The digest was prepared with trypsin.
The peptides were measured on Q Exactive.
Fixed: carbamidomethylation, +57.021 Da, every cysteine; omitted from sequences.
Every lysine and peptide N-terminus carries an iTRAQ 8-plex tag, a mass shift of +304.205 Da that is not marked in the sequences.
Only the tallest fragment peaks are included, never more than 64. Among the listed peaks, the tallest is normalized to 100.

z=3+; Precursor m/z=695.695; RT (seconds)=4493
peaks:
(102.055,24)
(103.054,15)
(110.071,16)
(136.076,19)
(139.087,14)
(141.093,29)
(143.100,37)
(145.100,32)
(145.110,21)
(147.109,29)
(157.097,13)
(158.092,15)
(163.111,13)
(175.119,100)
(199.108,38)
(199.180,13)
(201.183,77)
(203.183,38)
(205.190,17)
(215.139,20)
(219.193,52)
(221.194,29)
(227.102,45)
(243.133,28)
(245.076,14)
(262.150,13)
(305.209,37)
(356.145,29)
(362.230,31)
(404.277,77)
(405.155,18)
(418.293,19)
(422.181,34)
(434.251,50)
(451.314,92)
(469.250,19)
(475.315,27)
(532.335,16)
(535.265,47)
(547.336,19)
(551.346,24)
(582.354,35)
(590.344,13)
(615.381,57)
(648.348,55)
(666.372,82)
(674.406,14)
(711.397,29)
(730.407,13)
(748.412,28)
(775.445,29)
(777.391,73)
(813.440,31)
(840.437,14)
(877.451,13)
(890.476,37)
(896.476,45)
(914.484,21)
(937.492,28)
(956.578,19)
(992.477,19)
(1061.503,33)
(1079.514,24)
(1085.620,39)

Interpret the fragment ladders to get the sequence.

Precursor record: m/z 695.695 | charge 3+ | neutral mass 2084.063 Da.

y series read C-terminus first; origin at water plus a proton (19.018):
y1 451.314: +432.296 = K(+304.21)
y2 582.354: +131.040 = M
y3 711.397: +129.043 = E
y4 840.437: +129.040 = E
y5 937.492: +97.055 = P
Mass difference, last y ion to MH+: 1147.58 = unidentified residues

For the b series, read from the N-terminus and start from a proton (1.007):
b1 404.277: +403.270 = V with the terminal +304.21
b2 551.346: +147.069 = F
b3 666.372: +115.026 = D
b4 813.440: +147.068 = F
b5 914.484: +101.044 = T

Joining the ladders at b 914.484 and y 937.492: 234.10 = tentatively A + Y, or F + S, or H + P, order unknown

Putting the steps together: VFDFT(234.10 Da)PEEMK. This is not a full sequence.

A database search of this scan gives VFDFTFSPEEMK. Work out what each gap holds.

FS weighs 234.100, for the gap of 234.10.
Calculated mass 2084.075 Da; observed 2084.063 Da.

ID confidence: 99%
Ion assignments:
mz,ion
102.055,E immonium
305.209,tag ion
356.145,int. PEE
404.277,b(1)
451.314,y(1)
469.250,y(5)²⁺
551.346,b(2)
582.354,y(2)
666.372,b(3)
711.397,y(3)
813.440,b(4)
840.437,y(4)
896.476,b(5)-H2O
914.484,b(5)
937.492,y(5)
Further peaks fit a co-eluting peptide: GLGTDEDSLIEIICSR (3+), giving y(1) 175.119, y(2) 262.150, y(3) 422.181, b(2) 475.315, b(3) 532.335, y(4) 535.265, y(5) 648.348, b(5) 748.412, y(6) 777.391, b(6) 877.451, y(7) 890.476, b(7) 992.477, b(8) 1079.514